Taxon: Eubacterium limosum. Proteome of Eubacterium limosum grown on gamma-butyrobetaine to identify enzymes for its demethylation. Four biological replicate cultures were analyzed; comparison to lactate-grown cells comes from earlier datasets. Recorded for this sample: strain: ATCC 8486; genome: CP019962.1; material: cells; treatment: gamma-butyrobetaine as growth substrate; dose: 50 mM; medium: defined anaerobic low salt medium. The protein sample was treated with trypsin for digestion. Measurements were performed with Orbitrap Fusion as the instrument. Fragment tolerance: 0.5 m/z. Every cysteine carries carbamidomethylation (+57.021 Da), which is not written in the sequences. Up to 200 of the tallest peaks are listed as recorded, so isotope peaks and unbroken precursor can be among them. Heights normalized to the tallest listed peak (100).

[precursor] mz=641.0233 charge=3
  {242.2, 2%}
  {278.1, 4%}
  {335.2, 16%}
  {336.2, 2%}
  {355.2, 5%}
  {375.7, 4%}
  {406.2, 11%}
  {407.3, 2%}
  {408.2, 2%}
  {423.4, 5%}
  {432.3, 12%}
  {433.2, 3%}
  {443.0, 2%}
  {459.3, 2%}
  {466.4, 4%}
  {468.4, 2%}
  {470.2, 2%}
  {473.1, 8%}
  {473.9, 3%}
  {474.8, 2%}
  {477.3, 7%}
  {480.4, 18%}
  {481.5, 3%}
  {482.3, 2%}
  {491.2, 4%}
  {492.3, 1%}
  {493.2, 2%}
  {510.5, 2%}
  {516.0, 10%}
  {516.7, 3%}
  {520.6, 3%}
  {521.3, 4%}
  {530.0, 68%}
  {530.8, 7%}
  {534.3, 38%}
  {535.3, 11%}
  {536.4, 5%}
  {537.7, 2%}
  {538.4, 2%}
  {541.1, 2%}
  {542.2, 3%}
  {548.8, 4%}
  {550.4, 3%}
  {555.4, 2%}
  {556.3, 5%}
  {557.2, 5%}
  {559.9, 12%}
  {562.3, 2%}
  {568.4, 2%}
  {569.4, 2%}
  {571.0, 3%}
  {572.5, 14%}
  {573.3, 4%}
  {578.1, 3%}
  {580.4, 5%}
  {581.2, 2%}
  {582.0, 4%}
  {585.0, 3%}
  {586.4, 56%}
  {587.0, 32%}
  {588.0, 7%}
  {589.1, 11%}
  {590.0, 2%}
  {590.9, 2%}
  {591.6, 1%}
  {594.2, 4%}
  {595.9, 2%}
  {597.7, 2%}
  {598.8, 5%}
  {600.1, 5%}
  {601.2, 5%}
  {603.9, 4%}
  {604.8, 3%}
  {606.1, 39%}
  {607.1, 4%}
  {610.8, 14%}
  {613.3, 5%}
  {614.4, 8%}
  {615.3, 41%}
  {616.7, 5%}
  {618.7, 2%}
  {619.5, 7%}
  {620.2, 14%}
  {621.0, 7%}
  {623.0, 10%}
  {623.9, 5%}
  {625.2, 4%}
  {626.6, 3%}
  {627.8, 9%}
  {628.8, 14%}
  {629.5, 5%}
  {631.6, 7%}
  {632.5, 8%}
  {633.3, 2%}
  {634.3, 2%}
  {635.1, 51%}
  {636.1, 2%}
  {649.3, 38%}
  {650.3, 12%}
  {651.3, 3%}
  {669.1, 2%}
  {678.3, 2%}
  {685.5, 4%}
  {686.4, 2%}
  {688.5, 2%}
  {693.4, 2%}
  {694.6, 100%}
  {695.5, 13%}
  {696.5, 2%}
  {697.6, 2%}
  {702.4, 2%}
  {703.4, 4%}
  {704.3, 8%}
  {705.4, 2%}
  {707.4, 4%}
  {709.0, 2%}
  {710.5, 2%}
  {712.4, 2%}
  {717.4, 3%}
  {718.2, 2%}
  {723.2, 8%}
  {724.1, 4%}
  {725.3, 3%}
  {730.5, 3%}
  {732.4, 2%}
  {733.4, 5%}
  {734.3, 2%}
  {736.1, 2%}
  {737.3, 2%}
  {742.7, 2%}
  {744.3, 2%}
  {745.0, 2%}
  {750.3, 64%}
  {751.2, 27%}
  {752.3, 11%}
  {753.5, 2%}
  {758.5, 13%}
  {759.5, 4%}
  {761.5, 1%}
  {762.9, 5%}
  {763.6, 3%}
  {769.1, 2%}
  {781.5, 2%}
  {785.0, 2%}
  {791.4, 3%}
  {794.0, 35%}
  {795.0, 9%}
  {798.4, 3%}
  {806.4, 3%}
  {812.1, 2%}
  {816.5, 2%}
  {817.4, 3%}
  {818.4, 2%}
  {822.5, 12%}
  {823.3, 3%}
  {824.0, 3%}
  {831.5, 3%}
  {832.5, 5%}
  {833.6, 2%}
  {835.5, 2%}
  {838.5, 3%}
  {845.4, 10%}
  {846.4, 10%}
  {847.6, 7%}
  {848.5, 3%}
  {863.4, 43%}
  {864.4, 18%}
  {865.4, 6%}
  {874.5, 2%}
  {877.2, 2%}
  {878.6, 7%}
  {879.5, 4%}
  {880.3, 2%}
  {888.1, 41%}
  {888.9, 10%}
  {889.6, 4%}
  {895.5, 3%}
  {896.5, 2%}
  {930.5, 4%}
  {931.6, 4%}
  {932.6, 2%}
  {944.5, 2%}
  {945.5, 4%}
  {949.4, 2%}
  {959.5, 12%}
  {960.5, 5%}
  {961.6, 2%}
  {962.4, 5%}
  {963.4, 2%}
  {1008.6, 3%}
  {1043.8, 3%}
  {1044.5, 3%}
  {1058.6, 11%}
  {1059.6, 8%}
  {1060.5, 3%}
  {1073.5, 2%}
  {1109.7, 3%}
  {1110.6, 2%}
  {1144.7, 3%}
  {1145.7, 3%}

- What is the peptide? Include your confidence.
  LLKAYGAELVLTDGAAGMK
Probability correct: 99%

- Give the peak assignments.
  278.1 [y2+], 335.2 [y3+], 406.2 [y4+], 477.3 [y5+], 534.3 [y6+], 649.3 [y7+], 750.3 [y8+], 863.4 [y9+], 432.3 [y9++], 962.4 [y10+], 355.2 [b3+], 717.4 [b7+], 959.5 [b9+], 480.4 [b9++], 1058.6 [b10+], 530.0 [b10++], 586.4 [b11++], 694.6 [b13++], 723.2 [b14++], 758.5 [b15++], 794.0 [b16++], 822.5 [b17++], 888.1 [b18++], 845.4 [y9-H2O+], 846.4 [y9-NH3+ or b8+], 635.1 [precursor-H2O+++], 407.3 [y4+ iso1], 535.3 [y6+ iso1], 650.3 [y7+ iso1], 751.2 [y8+ iso1], 864.4 [y9+ iso1], 960.5 [b9+ iso1], 963.4 [y10+ iso1], 1059.6 [b10+ iso1]

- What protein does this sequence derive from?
  Cysteine synthase (B2M23_08270, A0AAC9QTX2), residues 108 to 126 (other genes whose proteins hold it: 1).